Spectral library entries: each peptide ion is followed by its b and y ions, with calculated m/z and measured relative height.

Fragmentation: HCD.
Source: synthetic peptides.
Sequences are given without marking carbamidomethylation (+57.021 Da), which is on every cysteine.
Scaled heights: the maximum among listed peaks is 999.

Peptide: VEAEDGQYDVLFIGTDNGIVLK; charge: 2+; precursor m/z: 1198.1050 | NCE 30
147.113 84 y1+
229.118 229 b2+
260.197 60 y2+
300.155 225 b3+
544.225 89 b5+
643.414 118 y6+
758.441 77 y7+
916.510 999 y9+
1007.395 94 b9+
1029.594 496 y10+
1176.662 449 y11+
1289.746 397 y12+
1503.842 98 y14+
1666.905 77 y15+

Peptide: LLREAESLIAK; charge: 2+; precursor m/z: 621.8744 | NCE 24
147.113 483 y1+
218.150 871 y2+
227.175 37 b2+
331.234 201 y3+
383.277 68 b3+
400.219 39 b7++
456.761 212 b8++
508.790 32 y9++
512.319 26 b4+
513.303 192 b9++
531.350 196 y5+
548.822 101 b10++
712.399 244 b6+
731.430 83 y7+
799.431 180 b7+
860.472 57 y8+
912.515 783 b8+
1025.599 999 b9+
1096.636 737 b10+

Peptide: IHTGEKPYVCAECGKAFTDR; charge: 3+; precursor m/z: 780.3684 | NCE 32
175.119 503 y1+
251.150 999 b2+
352.198 213 b3+
477.727 318 y8++
538.262 253 y4+
609.299 302 y5+
794.416 313 y7+
837.374 631 y14++
901.422 314 y15++
954.446 479 y8+
994.454 413 y17++
1044.978 539 y18++
1083.489 234 y9+
1154.526 270 y10+
1314.557 407 y11+
1413.625 312 y12+
1576.688 232 y13+
1673.741 402 y14+

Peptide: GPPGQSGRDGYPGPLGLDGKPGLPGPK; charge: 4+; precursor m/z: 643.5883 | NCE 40
147.113 91 y1+
155.081 706 b2+
244.166 246 y2+
252.134 96 b3+
256.166 14 y5++
301.187 167 y3+
309.156 31 b4+
333.203 76 y7++
397.250 33 y8++
398.240 999 y4+
425.761 9 y9++
426.702 19 b9++
437.214 26 b5+
449.266 14 y14+++
455.212 20 b10++
483.274 26 y10++
511.324 49 y5+
524.246 9 b6+
536.744 186 b11++
539.816 10 y11++
568.327 116 y12++
568.345 116 y6+
585.270 84 b12++
613.781 30 b13++
624.869 11 y13++
665.398 723 y7+
673.396 52 y14++
701.906 15 y15++
718.849 14 b15++
725.371 9 b23+++
750.433 52 y16++
793.493 22 y8+
806.424 16 y25+++
850.515 103 y9+
909.417 10 b10+
965.541 109 y10+
1072.481 201 b11+
1078.625 33 y11+
1135.647 110 y12+
1160.606 18 y24++
1169.533 12 b12+
1248.731 27 y13+
1345.784 11 y14+
1402.805 13 y15+
1499.858 8 y16+

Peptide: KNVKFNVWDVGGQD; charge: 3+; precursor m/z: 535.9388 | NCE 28
134.045 990 y1+
243.145 34 b2+
262.103 129 y2+
319.125 59 y3+
342.214 148 b3+
376.146 43 y4+
415.748 63 b7++
470.309 34 b4+
508.787 88 b8++
566.301 999 b9++
615.835 524 b10++
617.377 25 b5+
644.346 503 b11++
672.857 358 b12++
731.420 27 b6+
736.886 280 b13++
830.488 88 b7+
1016.568 36 b8+
1131.595 65 b9+
1230.663 18 b10+

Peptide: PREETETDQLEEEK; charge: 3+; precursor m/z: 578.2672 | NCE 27
147.113 135 y1+
203.103 16 y3++
254.161 68 b2+
256.627 41 b4++
276.155 211 y2+
307.151 225 b5++
324.166 81 y5++
371.672 563 b6++
383.204 35 b3+
388.195 121 y6++
405.198 248 y3+
422.196 414 b7++
445.709 101 y7++
479.709 704 b8++
496.233 225 y8++
512.246 263 b4+
534.241 908 y4+
543.739 605 b9++
560.754 16 y9++
600.281 147 b10++
613.294 376 b5+
647.325 999 y5+
664.802 69 b11++
729.323 66 b12++
740.320 10 y12++
742.337 946 b6+
775.383 537 y6+
793.844 60 b13++
818.371 10 y13++
843.384 234 b7+
890.410 615 y7+
958.411 280 b8+
991.458 400 y8+
1086.470 205 b9+
1120.500 37 y9+
1199.554 15 b10+

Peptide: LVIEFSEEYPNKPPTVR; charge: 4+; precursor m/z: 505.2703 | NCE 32
175.119 213 y1+
213.160 415 b2+
274.187 47 y2+
285.174 73 y5++
303.515 79 y8+++
326.244 103 b3+
349.221 52 y6++
375.235 66 y3+
406.243 32 y7++
443.898 82 y11+++
454.769 699 y8++
472.288 114 y4+
536.301 220 y9++
569.341 999 y5+
600.822 92 y10++
602.355 91 b5+
665.344 76 y11++
689.387 44 b6+
697.436 65 y6+
708.859 64 y12++
773.893 130 b13++
782.394 115 y13++
811.478 33 y7+
818.429 91 b7+
846.915 31 y14++
908.531 135 y8+
947.472 63 b8+